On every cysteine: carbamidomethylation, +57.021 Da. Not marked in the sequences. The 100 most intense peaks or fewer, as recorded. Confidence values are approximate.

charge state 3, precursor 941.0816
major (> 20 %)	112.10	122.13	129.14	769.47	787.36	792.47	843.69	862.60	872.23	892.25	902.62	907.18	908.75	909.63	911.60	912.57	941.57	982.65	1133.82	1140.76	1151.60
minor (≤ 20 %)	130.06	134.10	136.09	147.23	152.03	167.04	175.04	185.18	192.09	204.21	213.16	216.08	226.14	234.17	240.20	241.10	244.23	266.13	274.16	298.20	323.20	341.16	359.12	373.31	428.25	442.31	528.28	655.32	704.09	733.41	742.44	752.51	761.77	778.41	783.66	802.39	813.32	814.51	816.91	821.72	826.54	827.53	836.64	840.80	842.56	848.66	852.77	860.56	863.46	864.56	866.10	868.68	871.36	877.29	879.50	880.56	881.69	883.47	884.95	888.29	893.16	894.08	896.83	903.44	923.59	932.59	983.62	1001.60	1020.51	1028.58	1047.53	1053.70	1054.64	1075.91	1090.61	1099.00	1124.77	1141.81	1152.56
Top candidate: SRDESASETSTPS[Phospho]EHSAAPSPQVEVR
Confidence: 65%
Alternatives: SRDESASETST[Phospho]PSEHSAAPSPQVEVR (prob. 15%); SRDESASETS[Phospho]TPSEHSAAPSPQVEVR (prob. 5%)
Localization is not certain.
From protein: Unconventional myosin-XVIIIa (MYO18A, Q92614)
Protein's organism: Homo sapiens
Fragment ions for the first candidate: b(2) at 244.23, y(13)(2+) at 704.09, b(7) at 733.41, b(15)-H3PO4(2+) at 792.47, y(7) at 814.51, b(16)(2+) at 884.95, b(18)-H3PO4(2+) at 907.18, parent-H3PO4(3+) at 908.75, y(8) at 911.60, y(8) 13C at 912.57, y(9) at 982.65, y(9) 13C at 983.62, b(21)-H3PO4(2+) at 1047.53, y(10) at 1053.70, y(11) at 1140.76, y(11) 13C at 1141.81, b(11) at 1151.60, b(11) 13C at 1152.56

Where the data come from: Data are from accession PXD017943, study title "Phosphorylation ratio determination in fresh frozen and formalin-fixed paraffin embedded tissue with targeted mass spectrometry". Sample: Homo sapiens. Sample conditions: material: formalin-fixed paraffin-embedded brain tissue; clinical group: normal brain. Instrument: Orbitrap Fusion Lumos. Low-resolution MS/MS; allow 0.5 m/z on fragment masses.